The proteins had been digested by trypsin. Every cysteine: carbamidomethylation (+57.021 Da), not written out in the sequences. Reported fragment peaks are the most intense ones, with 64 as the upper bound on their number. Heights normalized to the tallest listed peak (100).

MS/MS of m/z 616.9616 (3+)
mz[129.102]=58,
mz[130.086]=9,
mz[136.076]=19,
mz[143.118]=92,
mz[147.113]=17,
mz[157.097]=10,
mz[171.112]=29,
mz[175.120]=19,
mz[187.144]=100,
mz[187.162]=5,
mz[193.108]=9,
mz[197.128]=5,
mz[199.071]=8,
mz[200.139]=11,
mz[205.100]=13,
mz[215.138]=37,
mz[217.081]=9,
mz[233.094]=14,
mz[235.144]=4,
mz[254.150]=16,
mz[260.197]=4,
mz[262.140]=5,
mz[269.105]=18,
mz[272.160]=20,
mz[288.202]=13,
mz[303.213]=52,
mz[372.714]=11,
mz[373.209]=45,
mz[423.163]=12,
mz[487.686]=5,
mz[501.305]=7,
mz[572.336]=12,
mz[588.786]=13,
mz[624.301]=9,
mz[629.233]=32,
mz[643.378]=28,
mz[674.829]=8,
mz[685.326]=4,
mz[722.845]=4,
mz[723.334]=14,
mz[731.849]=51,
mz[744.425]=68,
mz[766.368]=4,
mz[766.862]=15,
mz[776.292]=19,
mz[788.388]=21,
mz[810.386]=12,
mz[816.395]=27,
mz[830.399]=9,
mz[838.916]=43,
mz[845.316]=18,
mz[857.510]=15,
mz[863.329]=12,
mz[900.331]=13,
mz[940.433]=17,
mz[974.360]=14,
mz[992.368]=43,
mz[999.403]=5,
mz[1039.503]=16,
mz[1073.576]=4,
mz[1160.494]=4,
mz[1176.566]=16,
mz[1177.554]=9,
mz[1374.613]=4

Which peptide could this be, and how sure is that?
HMTGSDFSEITAAKPEK
Confidence in the match: fairly high

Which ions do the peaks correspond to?
y1-H2O 129.102, y1-NH3 130.086, y1 147.113, b2 269.105, y7++ 372.714, y3 373.209, b8-H2O++ 423.163, b9-H2O++ 487.686, y4 501.305, y5 572.336, b6 629.233, y6 643.378, y14-NH3++ 731.849, y7 744.425, b7 776.292, b8-H2O 845.316, y8 857.510, b8 863.329, b9-H2O 974.360, b9 992.368, y10 1073.576

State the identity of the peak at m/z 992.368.
The ion at m/z 992.368 is b9, corresponding to the first 9 residues (HMTGSDFSE), charge 1+.